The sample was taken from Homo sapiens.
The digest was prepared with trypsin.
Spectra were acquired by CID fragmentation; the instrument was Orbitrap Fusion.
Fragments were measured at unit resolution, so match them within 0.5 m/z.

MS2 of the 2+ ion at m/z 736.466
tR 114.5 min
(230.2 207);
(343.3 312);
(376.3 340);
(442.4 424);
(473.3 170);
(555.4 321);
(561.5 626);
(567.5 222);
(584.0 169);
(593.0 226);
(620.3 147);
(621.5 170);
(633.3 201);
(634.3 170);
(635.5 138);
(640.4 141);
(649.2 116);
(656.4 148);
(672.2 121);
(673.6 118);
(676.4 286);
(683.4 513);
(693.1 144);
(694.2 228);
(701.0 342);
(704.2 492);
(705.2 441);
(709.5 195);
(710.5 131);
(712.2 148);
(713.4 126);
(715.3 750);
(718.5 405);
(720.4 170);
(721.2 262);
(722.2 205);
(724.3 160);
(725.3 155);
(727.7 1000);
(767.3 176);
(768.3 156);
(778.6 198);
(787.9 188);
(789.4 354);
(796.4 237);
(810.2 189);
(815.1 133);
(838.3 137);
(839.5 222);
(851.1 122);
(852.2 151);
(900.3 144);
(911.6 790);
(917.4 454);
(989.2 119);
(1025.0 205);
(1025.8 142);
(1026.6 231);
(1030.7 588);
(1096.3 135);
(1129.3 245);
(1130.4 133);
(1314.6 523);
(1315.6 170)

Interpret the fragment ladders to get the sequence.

Charge 2+ and m/z 736.466 put the neutral mass of the precursor at 1470.917 Da.

We read the y series from the C-terminus, starting from water plus a proton (19.018):
y1 376.3: +357.3 = K(+229.16)
y3 561.5: +185.2 = a gap that may be A + N, or G + Q (this step gives no order)
y4 676.4: +114.9 = D
y5 789.4: +113.0 = L/I
y6 917.4: +128.0 = Q
y7 1030.7: +113.3 = L/I
Spacing between the final y ion and MH+: 441.2 = a gap that may be D + P, or L/I + V, after taking off the terminal +229.16 (this step gives no order)

From a start of one proton (1.007), the b ions read from the N-terminal end:
b1 343.3: +342.3 = L/I with the terminal +229.16
b2 442.4: +99.1 = V
b3 555.4: +113.0 = L/I
b4 683.4: +128.0 = Q
b5 796.4: +113.0 = L/I
b6 911.6: +115.2 = D
Final b -> MH+ less water: 542.3 = an unassigned stretch

Together the steps give (tmt)-LVLQLD{185.2}K(tmt), with each open stretch written as its mass. Mass does not tell L from I, so L stands for either.

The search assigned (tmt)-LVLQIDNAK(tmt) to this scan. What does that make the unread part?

NA accounts for the 185.2 gap (calc. 185.080).
Its calculated mass is 1470.918 Da, and the precursor gives 1470.917.

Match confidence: confident
Annotated peaks:
376.3 → y1 +K(tmt)
561.5 → y3 +NA
676.4 → y4 +D
789.4 → y5 +I
917.4 → y6 +Q
1030.7 → y7 +L
343.3 → b1 +(tmt)-L
442.4 → b2 +V
555.4 → b3 +L
683.4 → b4 +Q
796.4 → b5 +I
911.6 → b6 +D
778.6 → b5-H2O
727.7 → precursor-H2O++